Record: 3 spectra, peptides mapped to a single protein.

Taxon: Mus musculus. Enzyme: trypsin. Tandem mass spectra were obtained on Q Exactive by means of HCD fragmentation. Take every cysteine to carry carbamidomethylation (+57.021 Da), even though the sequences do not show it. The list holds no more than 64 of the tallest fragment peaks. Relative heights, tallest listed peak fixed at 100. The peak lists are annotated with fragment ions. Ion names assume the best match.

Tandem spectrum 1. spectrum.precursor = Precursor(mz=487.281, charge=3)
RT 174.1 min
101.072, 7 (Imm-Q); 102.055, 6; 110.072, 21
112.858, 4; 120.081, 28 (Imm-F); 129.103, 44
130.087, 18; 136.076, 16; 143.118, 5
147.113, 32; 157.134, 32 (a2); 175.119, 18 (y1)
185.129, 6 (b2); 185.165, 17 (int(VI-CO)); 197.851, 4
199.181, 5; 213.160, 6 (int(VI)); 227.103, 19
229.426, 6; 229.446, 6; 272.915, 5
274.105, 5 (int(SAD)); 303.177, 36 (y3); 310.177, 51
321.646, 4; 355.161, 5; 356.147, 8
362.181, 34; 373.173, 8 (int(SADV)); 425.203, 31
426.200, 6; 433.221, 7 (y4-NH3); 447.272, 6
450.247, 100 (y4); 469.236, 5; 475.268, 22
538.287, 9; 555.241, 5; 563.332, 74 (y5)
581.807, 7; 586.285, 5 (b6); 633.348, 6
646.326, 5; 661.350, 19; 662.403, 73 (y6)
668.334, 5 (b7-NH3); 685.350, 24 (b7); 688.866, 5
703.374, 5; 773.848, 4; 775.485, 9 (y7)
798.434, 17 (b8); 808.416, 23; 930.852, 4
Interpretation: ALQSADVIVLFGAR - almost certain, 99%

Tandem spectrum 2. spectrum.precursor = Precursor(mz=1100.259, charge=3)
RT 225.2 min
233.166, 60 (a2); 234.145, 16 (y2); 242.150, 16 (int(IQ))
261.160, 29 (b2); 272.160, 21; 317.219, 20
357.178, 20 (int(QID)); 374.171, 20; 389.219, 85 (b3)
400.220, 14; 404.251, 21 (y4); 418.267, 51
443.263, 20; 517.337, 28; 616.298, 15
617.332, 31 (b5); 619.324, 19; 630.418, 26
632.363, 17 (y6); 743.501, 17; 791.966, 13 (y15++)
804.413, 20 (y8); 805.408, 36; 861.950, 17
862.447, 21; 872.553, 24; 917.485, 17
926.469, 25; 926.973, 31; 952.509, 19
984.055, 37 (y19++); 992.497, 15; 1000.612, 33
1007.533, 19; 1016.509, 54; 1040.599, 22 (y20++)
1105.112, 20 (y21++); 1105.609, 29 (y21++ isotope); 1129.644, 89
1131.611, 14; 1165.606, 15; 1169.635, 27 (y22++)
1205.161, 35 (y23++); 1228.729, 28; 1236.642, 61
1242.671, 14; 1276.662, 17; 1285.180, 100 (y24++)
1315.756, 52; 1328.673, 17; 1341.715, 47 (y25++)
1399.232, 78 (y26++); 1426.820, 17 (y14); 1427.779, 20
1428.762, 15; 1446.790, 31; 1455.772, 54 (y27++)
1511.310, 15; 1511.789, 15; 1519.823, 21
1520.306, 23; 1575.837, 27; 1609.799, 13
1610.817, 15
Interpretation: FIQIDICAEELGNNVRPSVILLGDIDAVSK - highly likely, 90%

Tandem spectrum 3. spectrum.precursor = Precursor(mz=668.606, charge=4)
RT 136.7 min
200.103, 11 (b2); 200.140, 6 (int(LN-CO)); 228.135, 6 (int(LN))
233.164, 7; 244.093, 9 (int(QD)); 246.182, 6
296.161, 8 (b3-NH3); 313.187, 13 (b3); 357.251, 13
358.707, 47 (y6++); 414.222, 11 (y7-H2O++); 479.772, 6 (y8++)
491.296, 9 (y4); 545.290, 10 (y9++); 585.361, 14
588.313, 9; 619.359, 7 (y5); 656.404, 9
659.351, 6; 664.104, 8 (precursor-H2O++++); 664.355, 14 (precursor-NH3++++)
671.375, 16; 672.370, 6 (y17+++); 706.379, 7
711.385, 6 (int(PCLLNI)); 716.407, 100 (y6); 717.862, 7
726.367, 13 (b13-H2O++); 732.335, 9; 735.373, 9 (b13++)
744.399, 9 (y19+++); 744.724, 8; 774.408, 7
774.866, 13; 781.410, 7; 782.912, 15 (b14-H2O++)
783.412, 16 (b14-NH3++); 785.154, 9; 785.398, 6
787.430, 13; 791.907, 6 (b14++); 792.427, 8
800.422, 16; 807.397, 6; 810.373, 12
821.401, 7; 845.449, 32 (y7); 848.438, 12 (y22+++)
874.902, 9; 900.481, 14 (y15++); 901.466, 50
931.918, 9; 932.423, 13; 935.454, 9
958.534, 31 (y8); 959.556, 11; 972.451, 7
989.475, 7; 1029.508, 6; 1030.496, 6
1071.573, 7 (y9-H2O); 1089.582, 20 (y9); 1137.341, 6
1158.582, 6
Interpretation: QALQDTSKPCLLNIMIEPQSTRK - almost certain, 99%
Further peaks fit a co-eluting peptide: IFNNGADLSGITEENAPLK, charge 3, m/z 668.34; its peaks: 357.251 is y3, 671.375 is y6, 732.335 is b7, 800.422 is y7, 901.466 is y8, 989.475 is b10

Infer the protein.
2-hydroxyacyl-CoA lyase 1 (Hacl1, Q9QXE0).

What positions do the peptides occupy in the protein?
ALQSADVIVLFGAR (272-285), FIQIDICAEELGNNVRPSVILLGDIDAVSK (304-333), QALQDTSKPCLLNIMIEPQSTRK (547-569).

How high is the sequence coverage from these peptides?
A total of 67 of 581 residues (12%).